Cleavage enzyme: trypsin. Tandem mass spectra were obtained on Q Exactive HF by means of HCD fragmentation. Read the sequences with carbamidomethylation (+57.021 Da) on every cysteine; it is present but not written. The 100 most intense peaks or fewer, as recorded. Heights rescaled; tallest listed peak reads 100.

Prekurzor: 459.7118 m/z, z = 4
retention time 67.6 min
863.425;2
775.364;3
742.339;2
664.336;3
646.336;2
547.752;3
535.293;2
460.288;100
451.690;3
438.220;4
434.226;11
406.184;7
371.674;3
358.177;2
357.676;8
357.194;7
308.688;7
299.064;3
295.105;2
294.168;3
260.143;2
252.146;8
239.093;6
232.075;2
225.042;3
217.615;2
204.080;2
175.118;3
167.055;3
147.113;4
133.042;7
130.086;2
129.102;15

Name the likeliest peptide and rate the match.
1. RHAS[Phospho]PICAAQEEMKK	near certain

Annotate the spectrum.
129.102  y1-H2O
130.086  y1-NH3
133.042  immonium C(cam)
147.113  y1
217.615  b4-H3PO4^2
294.168  b2
371.674  b6^2
434.226  b4-H3PO4
438.220  b8-H3PO4^2
451.690  b7^2
535.293  y4
547.752  y9^2
664.336  y5
742.339  b6
775.364  y6-NH3
863.425  y7

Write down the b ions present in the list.
b2, b6 and b7.